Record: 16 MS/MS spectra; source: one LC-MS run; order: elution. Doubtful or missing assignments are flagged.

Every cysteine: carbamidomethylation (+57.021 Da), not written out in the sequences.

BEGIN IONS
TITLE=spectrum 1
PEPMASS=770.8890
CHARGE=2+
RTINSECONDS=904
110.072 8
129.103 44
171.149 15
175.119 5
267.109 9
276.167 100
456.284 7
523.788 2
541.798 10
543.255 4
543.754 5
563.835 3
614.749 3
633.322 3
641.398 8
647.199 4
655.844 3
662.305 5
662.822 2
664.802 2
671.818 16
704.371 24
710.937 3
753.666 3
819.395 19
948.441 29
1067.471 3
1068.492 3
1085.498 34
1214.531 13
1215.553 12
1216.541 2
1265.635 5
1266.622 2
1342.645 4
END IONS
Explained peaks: Imm-H (110.07); a2 (171.15); y1 (175.12); internal-EH (267.11); y2 (276.17); b4 (456.28); y9(2+) (543.26); y9(2+) isotope (543.75); y5 (633.32); y11-H2O(2+) (662.82); y11(2+) (671.82); y6 (704.37); y7 (819.40); y8 (948.44); y9-H2O (1067.47); y9 (1085.50); y10 (1214.53); b11 (1265.64); y11 (1342.65)
Top candidate: VVKEHEDANKDTR
Match confidence: 0.99
Theoretical neutral mass: 1539.7641 Da

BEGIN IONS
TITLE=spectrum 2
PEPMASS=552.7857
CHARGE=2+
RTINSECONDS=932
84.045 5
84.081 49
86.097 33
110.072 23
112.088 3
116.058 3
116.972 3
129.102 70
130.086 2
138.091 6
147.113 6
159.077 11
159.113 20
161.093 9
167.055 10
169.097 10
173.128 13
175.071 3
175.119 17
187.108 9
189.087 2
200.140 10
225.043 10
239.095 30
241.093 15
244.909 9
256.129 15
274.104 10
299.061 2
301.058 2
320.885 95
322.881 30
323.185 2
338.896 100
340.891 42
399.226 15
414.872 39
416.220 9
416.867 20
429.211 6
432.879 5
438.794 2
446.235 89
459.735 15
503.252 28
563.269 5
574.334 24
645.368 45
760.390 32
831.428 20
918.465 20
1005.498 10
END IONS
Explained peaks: Imm-K-NH3 (84.08); Imm-R-NH3 (112.09); a2 (159.11); b2-H2O (169.10); y1 (175.12); b2 (187.11); b3-H2O (256.13); internal-SAD (274.10); y6(2+) (323.19); y8(2+) (416.22); y4-NH3 (429.21); y4 (446.24); y9(2+) (459.74); y10(2+) (503.25); y5 (574.33); y6 (645.37); y7 (760.39); y8 (831.43); y9 (918.47); y10 (1005.50)
Top candidate: VSSADAKPSSR
Match confidence: 0.99
Theoretical neutral mass: 1103.5571 Da

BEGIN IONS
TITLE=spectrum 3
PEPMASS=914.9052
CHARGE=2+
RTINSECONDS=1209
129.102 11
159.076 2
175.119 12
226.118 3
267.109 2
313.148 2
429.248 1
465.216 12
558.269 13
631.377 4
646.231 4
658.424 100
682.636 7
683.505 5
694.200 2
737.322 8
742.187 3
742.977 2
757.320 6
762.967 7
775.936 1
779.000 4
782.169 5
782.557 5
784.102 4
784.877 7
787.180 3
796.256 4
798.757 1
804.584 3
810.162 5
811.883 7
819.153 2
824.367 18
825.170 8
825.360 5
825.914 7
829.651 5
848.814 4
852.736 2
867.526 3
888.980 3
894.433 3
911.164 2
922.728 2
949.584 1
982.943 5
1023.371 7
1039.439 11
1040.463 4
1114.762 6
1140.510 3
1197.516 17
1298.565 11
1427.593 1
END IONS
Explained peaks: y1-H2O (129.10); b3-H2O (226.12); b4-H2O (313.15); y4 (465.22); y7 (737.32); y8 (824.37); y10 (1039.44); y11 (1140.51); y12 (1197.52); y13 (1298.57); y14 (1427.59)
Top candidate: GSVSAETGTSQSGSQCSAK
Match confidence: 0.90
Theoretical neutral mass: 1827.7905 Da

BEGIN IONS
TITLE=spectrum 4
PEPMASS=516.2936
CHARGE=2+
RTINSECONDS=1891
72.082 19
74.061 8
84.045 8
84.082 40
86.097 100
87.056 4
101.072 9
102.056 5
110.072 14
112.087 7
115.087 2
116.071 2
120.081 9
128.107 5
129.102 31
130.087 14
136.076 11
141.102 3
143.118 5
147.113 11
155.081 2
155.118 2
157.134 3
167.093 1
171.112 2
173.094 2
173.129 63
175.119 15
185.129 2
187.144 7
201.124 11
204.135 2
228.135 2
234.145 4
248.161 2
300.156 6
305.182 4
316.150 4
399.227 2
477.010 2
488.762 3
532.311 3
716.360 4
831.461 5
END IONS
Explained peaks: Imm-V (72.08); a1 (74.06); Imm-Q-NH3 (84.05); Imm-K-NH3 (84.08); Imm-L/I (86.10); Imm-Q (101.07); y1-H2O (129.10); y1-NH3 (130.09); y1 (147.11); internal-AI-CO (157.13); a2 (173.13); internal-AI (185.13); b2 (201.12); internal-VQ (228.14); y2 (234.15); internal-DAI (300.16); y3 (305.18); b3 (316.15); internal-VDAI (399.23); y5 (532.31); y8 (831.46)
Top candidate: TVDAIVQASK
Match confidence: 0.90
Theoretical neutral mass: 1030.5659 Da

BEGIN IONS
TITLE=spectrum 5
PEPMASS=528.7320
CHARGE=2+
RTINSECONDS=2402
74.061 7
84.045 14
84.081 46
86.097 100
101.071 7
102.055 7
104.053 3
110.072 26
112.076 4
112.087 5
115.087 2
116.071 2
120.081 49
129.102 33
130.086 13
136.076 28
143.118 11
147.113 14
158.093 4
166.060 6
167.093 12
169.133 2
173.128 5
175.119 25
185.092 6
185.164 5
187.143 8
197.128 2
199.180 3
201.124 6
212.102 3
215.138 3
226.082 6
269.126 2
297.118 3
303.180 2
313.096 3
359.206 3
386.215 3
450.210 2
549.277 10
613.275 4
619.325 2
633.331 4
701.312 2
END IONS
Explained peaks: a1 (84.05); Imm-Q (101.07); Imm-M (104.05); Imm-R-NH3 (112.09); Imm-F (120.08); Imm-Y (136.08); y1-NH3 (158.09); y1 (175.12); b2 (226.08); a3 (269.13); b3 (297.12); y2 (303.18); y3-CH4SO (386.22); y3 (450.21); y4-CH4SO (549.28); y4 (613.28)
Top candidate: (-17.03)-QNAFYM(+15.99)QR
Match confidence: 0.99
Theoretical neutral mass: 1055.4495 Da

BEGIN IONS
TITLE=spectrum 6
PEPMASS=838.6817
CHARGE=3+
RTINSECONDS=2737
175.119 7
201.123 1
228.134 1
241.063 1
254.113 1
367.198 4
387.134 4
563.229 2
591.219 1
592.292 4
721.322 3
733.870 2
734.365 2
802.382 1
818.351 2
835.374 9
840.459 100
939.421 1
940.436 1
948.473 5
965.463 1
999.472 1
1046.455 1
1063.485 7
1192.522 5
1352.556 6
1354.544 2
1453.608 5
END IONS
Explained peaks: y1 (175.12); b3 (387.13); a5 (563.23); b5 (591.22); y4 (592.29); y5 (721.32); y6-NH3 (818.35); y6 (835.37); y8-NH3 (1046.46); y8 (1063.49); y9 (1192.52); y10 (1352.56); y11 (1453.61)
Top candidate: CPEGFQGDGLTCEDINECKER
Match confidence: 0.99
Theoretical neutral mass: 2513.0257 Da

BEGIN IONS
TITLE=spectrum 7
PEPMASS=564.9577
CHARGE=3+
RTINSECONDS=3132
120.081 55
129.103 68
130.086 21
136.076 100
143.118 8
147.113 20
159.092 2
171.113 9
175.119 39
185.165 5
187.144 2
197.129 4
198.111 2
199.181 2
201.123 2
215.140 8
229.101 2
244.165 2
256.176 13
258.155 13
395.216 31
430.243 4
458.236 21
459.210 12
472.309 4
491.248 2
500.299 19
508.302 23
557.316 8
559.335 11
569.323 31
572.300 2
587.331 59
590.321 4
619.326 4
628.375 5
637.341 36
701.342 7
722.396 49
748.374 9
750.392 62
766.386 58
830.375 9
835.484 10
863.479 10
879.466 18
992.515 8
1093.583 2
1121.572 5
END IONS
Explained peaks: b2-NH3(2+) (120.08); Imm-Y (136.08); y1 (175.12); internal-VP (197.13); b2 (256.18); y2-CH4SO (258.16); y3-CH4SO (395.22); y3 (459.21); b4 (500.30); y4-CH4SO (508.30); a5 (559.34); b5-H2O (569.32); y4 (572.30); b5 (587.33); y5-CH4SO (637.34); y5 (701.34); a6 (722.40); b6 (750.39); y6-CH4SO (766.39); y6 (830.38); a7 (835.48); b7 (863.48); y7-CH4SO (879.47); b8 (992.52); b9 (1121.57)
Top candidate: RVPFSYLEEIHM(+15.99)R
Match confidence: 0.99
Theoretical neutral mass: 1691.8454 Da

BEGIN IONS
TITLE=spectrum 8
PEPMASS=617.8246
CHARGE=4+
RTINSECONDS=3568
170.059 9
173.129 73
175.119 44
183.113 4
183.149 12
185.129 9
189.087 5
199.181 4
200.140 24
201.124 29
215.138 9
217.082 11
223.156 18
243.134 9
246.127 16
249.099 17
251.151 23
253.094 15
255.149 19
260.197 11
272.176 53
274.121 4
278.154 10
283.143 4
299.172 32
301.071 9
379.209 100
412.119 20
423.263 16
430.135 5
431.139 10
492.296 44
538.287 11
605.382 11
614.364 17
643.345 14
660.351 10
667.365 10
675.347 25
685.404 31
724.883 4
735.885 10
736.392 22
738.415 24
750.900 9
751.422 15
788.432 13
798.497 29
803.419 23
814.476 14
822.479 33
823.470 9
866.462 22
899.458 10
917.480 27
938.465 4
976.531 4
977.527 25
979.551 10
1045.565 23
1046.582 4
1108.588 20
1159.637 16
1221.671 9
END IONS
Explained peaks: y2 (260.20); b3 (379.21); y3 (423.26); b4 (492.30); y4 (538.29); b5 (605.38); y5 (675.35); y6 (788.43); b7 (866.46); y7-H2O (899.46); y7 (917.48); y8 (1045.57)
Top candidate: IQHIICTGNLCIKEIHDYLK
Match confidence: 0.99
Theoretical neutral mass: 2467.2716 Da

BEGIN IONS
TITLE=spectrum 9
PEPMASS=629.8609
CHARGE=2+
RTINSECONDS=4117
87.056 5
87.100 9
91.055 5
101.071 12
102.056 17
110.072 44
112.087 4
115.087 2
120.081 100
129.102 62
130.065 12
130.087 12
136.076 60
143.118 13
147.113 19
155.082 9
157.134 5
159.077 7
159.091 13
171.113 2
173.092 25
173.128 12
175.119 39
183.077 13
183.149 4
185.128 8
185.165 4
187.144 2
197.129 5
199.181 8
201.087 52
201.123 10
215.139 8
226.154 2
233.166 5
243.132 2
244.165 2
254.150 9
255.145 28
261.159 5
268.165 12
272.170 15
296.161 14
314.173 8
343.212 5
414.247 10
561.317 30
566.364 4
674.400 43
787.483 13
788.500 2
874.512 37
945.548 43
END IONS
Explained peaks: a1 (102.06); Imm-R-NH3 (112.09); Imm-F (120.08); internal-AI-CO (157.13); internal-AS (159.08); a2 (173.09); internal-SI-CO (173.13); y1 (175.12); b2-H2O (183.08); internal-AI (185.13); b2 (201.09); internal-SI (201.12); internal-IF-CO (233.17); y2-NH3 (255.15); internal-IF (261.16); y2 (272.17); b3-H2O (296.16); b3 (314.17); y3 (343.21); y4 (414.25); y5 (561.32); y6 (674.40); y7 (787.48); y8 (874.51); y9 (945.55)
Top candidate: EAIASIIFAAPR
Match confidence: 0.99
Theoretical neutral mass: 1257.7081 Da

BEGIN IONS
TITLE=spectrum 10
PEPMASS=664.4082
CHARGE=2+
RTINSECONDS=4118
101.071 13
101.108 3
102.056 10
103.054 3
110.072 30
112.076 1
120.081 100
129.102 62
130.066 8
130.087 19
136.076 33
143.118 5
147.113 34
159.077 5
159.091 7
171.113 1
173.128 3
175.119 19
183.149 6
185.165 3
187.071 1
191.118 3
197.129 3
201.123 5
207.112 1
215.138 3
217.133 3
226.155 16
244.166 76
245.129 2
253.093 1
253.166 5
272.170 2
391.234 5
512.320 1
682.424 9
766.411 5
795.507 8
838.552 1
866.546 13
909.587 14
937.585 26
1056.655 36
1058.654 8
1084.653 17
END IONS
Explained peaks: Imm-K (101.11); Imm-E (102.06); Imm-F (120.08); y1-H2O (129.10); y1-NH3 (130.09); internal-GL-CO (143.12); y1 (147.11); internal-EG-CO (159.08); internal-GL (171.11); internal-EG (187.07); internal-FP-CO (217.13); y2-H2O (226.16); y2 (244.17); internal-FP (245.13); b2-NH3 (253.17); y3 (391.23); b4 (512.32); b6 (682.42); b7 (795.51); a8 (838.55); b8 (866.55); a9 (909.59); b9 (937.59); a10 (1056.66); b10 (1084.65)
Top candidate: IRIEGLLAAFPK
Match confidence: 0.99
Theoretical neutral mass: 1326.8024 Da

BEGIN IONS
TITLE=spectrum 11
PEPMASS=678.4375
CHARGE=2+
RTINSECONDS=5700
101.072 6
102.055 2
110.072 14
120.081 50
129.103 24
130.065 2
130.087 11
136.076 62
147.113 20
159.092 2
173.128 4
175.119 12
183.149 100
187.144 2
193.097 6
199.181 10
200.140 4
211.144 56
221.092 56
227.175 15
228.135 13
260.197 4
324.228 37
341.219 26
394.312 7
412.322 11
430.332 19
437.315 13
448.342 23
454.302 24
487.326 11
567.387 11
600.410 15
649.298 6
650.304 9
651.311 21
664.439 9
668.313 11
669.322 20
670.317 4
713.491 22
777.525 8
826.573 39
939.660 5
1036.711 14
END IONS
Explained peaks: y1-H2O (129.10); y1-NH3 (130.09); Imm-Y (136.08); y1 (147.11); a2 (193.10); b2 (221.09); y2 (260.20); internal-PII (324.23); internal-ILN (341.22); internal-PIII (437.32); internal-IILN (454.30); y4 (487.33); y5 (600.41); internal-PIIILN (664.44); y6 (713.49); y7 (826.57); y8 (939.66); y9 (1036.71)
Top candidate: YGVPIIILNLIK
Match confidence: 0.99
Theoretical neutral mass: 1354.8588 Da

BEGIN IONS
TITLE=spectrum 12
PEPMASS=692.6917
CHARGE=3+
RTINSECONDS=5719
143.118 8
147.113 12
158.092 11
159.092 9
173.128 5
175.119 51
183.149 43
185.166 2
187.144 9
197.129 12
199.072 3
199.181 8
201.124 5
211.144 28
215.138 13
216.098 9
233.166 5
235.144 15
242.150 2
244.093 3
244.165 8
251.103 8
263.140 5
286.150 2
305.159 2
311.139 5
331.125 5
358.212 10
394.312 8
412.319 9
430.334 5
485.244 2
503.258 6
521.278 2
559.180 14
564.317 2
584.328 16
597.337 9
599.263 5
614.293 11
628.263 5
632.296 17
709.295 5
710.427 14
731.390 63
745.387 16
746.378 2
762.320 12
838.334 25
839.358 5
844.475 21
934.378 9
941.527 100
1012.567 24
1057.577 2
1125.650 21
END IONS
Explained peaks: y1-NH3 (158.09); y1 (175.12); internal-PI-CO (183.15); internal-PI (211.14); internal-NE-CO (216.10); a2 (235.14); internal-NE (244.09); b2 (263.14); y2-NH3 (305.16); internal-FY (311.14); internal-PIF (358.21); internal-PIFY (521.28); b6 (709.30); y5 (731.39); b7 (838.33); y6 (844.48); y7 (941.53); y8 (1012.57); y9 (1125.65)
Top candidate: YVQGM(+15.99)NEILAPIFYVFR
Match confidence: 0.99
Theoretical neutral mass: 2075.0550 Da

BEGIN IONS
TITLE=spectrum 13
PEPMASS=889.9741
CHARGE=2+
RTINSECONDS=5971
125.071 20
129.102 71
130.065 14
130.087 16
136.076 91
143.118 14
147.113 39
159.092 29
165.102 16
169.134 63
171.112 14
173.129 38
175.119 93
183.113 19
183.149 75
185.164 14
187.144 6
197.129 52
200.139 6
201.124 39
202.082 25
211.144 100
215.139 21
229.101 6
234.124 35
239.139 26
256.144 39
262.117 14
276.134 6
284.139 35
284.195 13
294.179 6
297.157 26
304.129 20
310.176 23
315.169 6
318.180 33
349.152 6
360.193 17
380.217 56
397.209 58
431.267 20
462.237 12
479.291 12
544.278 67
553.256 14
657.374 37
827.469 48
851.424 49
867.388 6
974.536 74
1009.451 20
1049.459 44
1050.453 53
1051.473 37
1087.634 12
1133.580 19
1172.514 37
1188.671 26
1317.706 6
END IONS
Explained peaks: y1-H2O (129.10); y1-NH3 (130.09); Imm-Y (136.08); y1 (147.11); a2 (173.13); b2-H2O (183.11); b2 (201.12); b3-H2O (297.16); y2 (310.18); b3 (315.17); internal-IFG (318.18); internal-SNF (349.15); y3 (397.21); internal-IFGL (431.27); b4 (462.24); y4 (544.28); y7 (827.47); y8 (974.54); y9 (1087.63); y10 (1188.67); y11 (1317.71)
Top candidate: ISNFETIFGLLFSYK
Match confidence: 0.99
Theoretical neutral mass: 1777.9291 Da

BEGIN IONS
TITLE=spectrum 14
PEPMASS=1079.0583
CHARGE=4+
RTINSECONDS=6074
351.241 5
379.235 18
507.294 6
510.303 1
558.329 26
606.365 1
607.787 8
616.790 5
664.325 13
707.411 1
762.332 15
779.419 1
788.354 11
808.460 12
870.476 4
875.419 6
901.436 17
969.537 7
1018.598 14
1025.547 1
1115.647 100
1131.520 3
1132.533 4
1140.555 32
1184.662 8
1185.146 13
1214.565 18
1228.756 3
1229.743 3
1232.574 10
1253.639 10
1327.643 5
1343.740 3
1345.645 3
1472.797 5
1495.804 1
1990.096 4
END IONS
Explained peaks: internal-PPAL (379.24); y5 (507.29); y11(2+) (558.33); y6 (606.37); b10-H2O(2+) (607.79); b10(2+) (616.79); b11-H2O(2+) (664.33); y7 (707.41); b6 (788.35); y8 (808.46); b7 (901.44); y10 (1018.60); y11 (1115.65); b9 (1131.52); y23(2+) (1184.66); b10-H2O (1214.57); b10 (1232.57); b11-H2O (1327.64); b11 (1345.65); y14 (1472.80)
Top candidate: (+42.01)-MEEDKILTETLLSAAEEPPALPFSSVEDIPPITTVGGFVK
Match confidence: 0.90
Theoretical neutral mass: 4312.1964 Da

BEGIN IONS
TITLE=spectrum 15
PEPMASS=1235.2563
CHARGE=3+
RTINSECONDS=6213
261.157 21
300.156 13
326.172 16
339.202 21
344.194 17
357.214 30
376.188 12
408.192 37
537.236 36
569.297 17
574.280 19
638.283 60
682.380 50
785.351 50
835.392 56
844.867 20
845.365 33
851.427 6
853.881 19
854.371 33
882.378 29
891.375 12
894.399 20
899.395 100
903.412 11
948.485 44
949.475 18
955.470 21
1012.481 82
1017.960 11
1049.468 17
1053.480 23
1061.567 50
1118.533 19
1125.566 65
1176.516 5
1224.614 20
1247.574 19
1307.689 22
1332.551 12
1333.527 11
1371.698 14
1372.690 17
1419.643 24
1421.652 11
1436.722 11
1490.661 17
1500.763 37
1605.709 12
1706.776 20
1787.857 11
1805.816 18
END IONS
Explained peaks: y2 (261.16); internal-IDA (300.16); internal-LPD (326.17); b3-H2O (339.20); y3-CH4SO (344.19); b3 (357.21); internal-VEF (376.19); y3 (408.19); y4 (537.24); b5 (569.30); y5 (638.28); b6 (682.38); y6 (785.35); y7-CH4SO (835.39); b16-H2O(2+) (844.87); b16-NH3(2+) (845.37); b16(2+) (853.88); y7-NH3 (882.38); b17-H2O(2+) (894.40); y7 (899.40); b17(2+) (903.41); y8-CH4SO (948.49); b9 (955.47); y8 (1012.48); y9-CH4SO (1061.57); b10 (1118.53); y9 (1125.57); y10 (1224.61); b11 (1247.57); y11 (1371.70); y11 isotope (1372.69); b13 (1419.64); b14 (1490.66); y12 (1500.76); b15 (1605.71); b17 (1805.82)
Top candidate: DKLPDIGSEYEGDADTVIDAVEFVLLNFTEM(+15.99)NK
Match confidence: 0.99
Theoretical neutral mass: 3702.7499 Da

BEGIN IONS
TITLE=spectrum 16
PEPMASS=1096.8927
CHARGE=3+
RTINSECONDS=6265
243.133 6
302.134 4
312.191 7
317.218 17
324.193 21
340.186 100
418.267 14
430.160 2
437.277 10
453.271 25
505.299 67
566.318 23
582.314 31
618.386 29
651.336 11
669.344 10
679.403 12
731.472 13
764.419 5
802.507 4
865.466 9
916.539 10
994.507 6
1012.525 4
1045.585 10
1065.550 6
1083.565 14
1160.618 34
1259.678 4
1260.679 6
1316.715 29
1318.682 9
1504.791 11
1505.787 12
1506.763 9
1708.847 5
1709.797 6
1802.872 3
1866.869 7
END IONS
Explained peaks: internal-LE (243.13); internal-TEA (302.13); y3 (317.22); b3 (324.19); internal-PLE (340.19); y4 (418.27); internal-DENA (430.16); b4 (437.28); internal-LPLE (453.27); y5 (505.30); b5 (566.32); internal-PLELE (582.31); y6 (618.39); internal-PLELES (669.34); b6 (679.40); y7 (731.47); y8 (802.51); y9 (916.54); y10 (1045.59); y11 (1160.62); y12 (1259.68); y12 isotope (1260.68); y13 (1316.72); y15 (1504.79); y15 isotope (1505.79); y17 (1708.85); y19 (1866.87)
Top candidate: (+42.01)-ALPLELESLTEAISAGM(+15.99)GMGVDENALISTLGK
Match confidence: 0.75
Other contenders: (+42.01)-ALPLELESLTEAISAGMGM(+15.99)GVDENALISTLGK [0.25]
Same sequence; the site is what is uncertain.

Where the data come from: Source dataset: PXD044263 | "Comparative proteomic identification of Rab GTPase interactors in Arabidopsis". The specimen is from Arabidopsis thaliana. Experimental condition: strain: Col-0; material: roots; treatment: naphthyl acetic acid; dose: 5 µM; time: 3 days after treatment (17 days growth); medium: 0.3x Murashige and Skoog, 1% sucrose, liquid; extract: anti-GFP co-immunoprecipitation of crosslinked microsomes. Enzymatic digestion was performed using trypsin. Spectrometer: Q Exactive.